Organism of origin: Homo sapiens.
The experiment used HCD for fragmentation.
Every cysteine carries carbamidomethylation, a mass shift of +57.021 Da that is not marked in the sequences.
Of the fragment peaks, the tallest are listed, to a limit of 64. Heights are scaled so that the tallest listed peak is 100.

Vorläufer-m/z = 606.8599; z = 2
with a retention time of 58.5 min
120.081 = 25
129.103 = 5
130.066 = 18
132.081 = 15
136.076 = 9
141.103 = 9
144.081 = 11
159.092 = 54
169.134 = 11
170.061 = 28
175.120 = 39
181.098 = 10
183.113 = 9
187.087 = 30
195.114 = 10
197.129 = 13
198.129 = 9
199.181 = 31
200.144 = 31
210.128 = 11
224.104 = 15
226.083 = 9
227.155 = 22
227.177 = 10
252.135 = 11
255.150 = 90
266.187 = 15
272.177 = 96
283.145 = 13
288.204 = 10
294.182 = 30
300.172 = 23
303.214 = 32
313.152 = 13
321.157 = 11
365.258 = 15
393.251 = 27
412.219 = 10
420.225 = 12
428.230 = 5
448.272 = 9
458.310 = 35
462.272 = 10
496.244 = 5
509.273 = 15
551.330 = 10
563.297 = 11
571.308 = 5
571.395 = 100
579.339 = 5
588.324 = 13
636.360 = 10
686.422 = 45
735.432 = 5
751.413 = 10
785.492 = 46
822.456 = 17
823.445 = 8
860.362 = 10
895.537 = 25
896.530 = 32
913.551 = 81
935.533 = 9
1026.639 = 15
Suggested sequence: WIQVDLGLLR - almost certain, 99%
Chemical formula: C57H93N15O14
Theoretical neutral mass: 1211.7026 Da
Mass error: +2.1 ppm
Explained intensity: 50%
From protein: Neuropilin-1 (NRP1, O14786)
Taxon: Homo sapiens
Precursor neutral mass: 1211.705 Da
Ions assigned: 175.120 [y1]; 288.204 [y2]; 458.310 [y4]; 571.395 [y5]; 686.422 [y6]; 785.492 [y7]; 393.251 [y7++]; 913.551 [y8]; 1026.639 [y9]; 300.172 [b2]; 428.230 [b3]; 895.537 [y8-H2O]; 896.530 [y8-NH3]; 448.272 [y8-H2O++]; 272.177 [a2]; 199.181 [int LL-CO]; 227.177 [int LL]; 159.092 [imm W]